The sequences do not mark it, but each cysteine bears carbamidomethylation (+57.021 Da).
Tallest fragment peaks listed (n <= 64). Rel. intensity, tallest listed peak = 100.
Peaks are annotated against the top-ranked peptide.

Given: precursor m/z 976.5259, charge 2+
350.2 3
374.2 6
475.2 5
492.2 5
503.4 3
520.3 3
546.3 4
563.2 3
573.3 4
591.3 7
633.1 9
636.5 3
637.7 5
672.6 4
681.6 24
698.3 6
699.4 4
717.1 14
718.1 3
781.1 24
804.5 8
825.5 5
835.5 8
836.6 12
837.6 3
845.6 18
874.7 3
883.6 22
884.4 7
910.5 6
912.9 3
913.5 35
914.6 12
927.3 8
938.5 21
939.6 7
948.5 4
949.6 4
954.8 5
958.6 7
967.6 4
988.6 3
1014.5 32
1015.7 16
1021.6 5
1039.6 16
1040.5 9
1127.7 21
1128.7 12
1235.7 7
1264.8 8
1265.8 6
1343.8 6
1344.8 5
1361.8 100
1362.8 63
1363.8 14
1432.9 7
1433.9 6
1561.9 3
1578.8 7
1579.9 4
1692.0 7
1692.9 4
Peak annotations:
ion	m/z
y9	913.5
y10 +T	1014.5
y11 +L	1127.7
y12 +H	1264.8
y12^2	633.1
y13 +P	1361.8
y13^2	681.6
y14 +A	1432.9
y14^2	717.1
y16^2 +GA	781.1
y17^2 +E	845.6
y18^2 +Y	927.3
b5	520.3
b6 +A	591.3
b8 +PH	825.5
b9 +L	938.5
b10 +T	1039.6
b12 +PV	1235.7
b15 +TLE	1578.8
b16 +L	1692.0
y13-H2O	1343.8
y17-H2O^2	836.6
b6-H2O	573.3
b10-H2O	1021.6
a5	492.2
a6	563.2
a9	910.5
parent-H2O^2	967.6
y9 13C	914.6
b9 13C	939.6
y10 13C	1015.7
b10 13C	1040.5
y11 13C	1128.7
y12 13C	1265.8
y13 13C	1362.8
y14 13C	1433.9
b15 13C	1579.9
b16 13C	1692.9
Sequences that fit:
  VYEGAAPHLTPVTLELGGK (very strong)
Modified residues: none
Precursor mass error: -2.2 ppm
Intensity explained: 79%
Bonds covered: 12 of 18

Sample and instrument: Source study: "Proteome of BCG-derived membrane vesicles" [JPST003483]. This one is from Mycobacterium tuberculosis variant bovis BCG. Conditions of this sample: strain: BCG; material: membrane vesicles; extract: SDS-PAGE in-gel tryptic digest. Proteolysis was carried out with trypsin. The mass spectrometer used for acquisition was LTQ Orbitrap Velos Pro. Low-resolution MS/MS; allow 0.5 m/z on fragment masses.